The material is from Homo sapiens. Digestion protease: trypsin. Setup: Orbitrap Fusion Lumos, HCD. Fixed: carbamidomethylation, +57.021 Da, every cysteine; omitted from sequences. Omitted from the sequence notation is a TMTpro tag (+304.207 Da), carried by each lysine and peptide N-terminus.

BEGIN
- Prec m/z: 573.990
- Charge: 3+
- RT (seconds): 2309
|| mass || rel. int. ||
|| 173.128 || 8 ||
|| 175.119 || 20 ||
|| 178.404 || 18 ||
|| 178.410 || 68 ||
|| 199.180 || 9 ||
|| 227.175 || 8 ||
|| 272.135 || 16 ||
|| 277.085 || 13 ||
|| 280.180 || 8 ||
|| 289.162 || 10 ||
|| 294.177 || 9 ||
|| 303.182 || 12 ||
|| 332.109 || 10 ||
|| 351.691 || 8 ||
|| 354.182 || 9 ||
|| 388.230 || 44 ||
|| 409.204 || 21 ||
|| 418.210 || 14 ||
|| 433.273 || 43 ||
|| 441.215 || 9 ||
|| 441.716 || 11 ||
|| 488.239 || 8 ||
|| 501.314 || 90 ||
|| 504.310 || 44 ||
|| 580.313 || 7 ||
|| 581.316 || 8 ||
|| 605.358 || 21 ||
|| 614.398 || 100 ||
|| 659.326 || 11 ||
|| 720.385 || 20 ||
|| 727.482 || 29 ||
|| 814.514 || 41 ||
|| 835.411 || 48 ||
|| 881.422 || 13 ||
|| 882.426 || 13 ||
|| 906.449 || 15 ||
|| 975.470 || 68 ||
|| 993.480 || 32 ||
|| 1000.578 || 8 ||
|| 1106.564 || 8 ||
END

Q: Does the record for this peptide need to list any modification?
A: Modifications to report: none.

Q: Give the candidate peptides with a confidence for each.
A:
* QATDDASLLIVNR	99%

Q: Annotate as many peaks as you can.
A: y5 614.398; y4 501.314; b7-H2O 975.470; b5 835.411; y3 388.230; b2 504.310; b1 433.273; y7 814.514; b7 993.480; y6 727.482; b3 605.358; b4 720.385; y1 175.119; y2-NH3 272.135; b6 906.449; y2 289.162; int. TDD 332.109; int. LL-CO 199.180; b8 1106.564; y9 1000.578; int. LL 227.175

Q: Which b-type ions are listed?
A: b1, b2, b3, b4, b5, b6, b7 and b8.